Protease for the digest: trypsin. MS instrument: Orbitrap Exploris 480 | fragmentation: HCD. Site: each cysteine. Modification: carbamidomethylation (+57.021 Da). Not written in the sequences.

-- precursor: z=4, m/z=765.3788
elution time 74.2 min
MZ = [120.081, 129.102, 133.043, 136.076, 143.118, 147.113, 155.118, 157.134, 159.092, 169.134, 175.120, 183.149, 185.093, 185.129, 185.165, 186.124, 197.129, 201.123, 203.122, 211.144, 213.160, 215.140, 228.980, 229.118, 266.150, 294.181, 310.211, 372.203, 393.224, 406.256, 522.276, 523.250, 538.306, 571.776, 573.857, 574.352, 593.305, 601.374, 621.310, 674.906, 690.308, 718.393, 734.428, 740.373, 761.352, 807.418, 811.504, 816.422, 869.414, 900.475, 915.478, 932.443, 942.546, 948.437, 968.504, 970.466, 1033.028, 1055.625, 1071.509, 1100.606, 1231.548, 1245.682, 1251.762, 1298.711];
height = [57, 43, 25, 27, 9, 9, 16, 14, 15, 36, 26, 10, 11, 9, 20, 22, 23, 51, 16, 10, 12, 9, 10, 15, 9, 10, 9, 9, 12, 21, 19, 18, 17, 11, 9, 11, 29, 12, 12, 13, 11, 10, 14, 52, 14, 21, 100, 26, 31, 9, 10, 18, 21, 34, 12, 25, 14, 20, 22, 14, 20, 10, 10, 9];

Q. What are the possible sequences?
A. GKWLFLFAHPADFTPVCTTEFAEFAR, secure

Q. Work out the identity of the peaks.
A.
  120.08 imm(F)
  133.04 imm(C(cam))
  159.09 imm(W)
  175.12 y1+
  186.12 b2+
  372.20 b3+
  393.22 y3+
  593.31 y5+
  740.37 y6+
  807.42 b14-H2O++
  816.42 b14++
  869.41 y7+
  970.47 y8+
  1071.51 y9+
  1100.61 b9+
  1231.55 y10+

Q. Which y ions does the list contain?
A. y1, y3, y5, y6, y7, y8, y9 and y10.